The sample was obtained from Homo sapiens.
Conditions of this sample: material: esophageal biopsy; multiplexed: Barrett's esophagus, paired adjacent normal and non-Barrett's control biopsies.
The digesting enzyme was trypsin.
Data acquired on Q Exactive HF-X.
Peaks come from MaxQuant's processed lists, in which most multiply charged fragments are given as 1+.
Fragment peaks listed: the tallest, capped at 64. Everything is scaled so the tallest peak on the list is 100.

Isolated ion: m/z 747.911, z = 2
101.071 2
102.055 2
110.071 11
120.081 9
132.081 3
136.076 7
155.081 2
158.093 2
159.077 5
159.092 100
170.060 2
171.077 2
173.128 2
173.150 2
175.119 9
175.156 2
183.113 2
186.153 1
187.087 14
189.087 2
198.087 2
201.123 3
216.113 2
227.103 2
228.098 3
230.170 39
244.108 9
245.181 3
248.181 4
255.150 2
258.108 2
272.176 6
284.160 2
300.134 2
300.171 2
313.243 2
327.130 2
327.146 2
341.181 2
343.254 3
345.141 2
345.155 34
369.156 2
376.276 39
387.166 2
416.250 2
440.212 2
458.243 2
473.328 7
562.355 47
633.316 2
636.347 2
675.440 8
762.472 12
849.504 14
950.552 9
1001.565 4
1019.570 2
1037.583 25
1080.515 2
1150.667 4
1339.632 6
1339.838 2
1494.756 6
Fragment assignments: 376.276 is y1 +K[TMT6plex], 562.355 is y2 +W, 675.440 is y3 +I, 762.472 is y4 +S, 849.504 is y5 +S, 950.552 is y6 +T, 1037.583 is y7 +S, 1150.667 is y8 +I, 159.077 is b2 +TG, 345.155 is b3 +W, 458.243 is b4 +I, 416.250 is y5-H2O 2+, 1019.570 is y7-H2O, 327.146 is b3-H2O, 171.077 is int. ST-H2O, 173.128 is int. IS-CO, 183.113 is int. IS-H2O, 189.087 is int. ST, 201.123 is int. IS, 216.113 is int. GW-CO, 244.108 is int. GW, 272.176 is int. WI-CO, 300.171 is int. WI, 159.092 is immonium W, 230.170 is tag ion
Best hit: TGWISTSSIWK[TMT6plex]
P(correct): 99%
Also possible: n/a
Mods: a TMT 6/10/11-plex tag on K11
Molecular formula: C67[13C]4H108N15[15N]O19
Theoretical neutral mass: 1493.8081 Da
Bond coverage: 9 of 10
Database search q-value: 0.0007
Source protein: Isoleucine--tRNA ligase, mitochondrial (IARS2, Q9NSE4)
Precursor neutral mass: 1493.807 Da
Residues the ladder does not order: T1-G2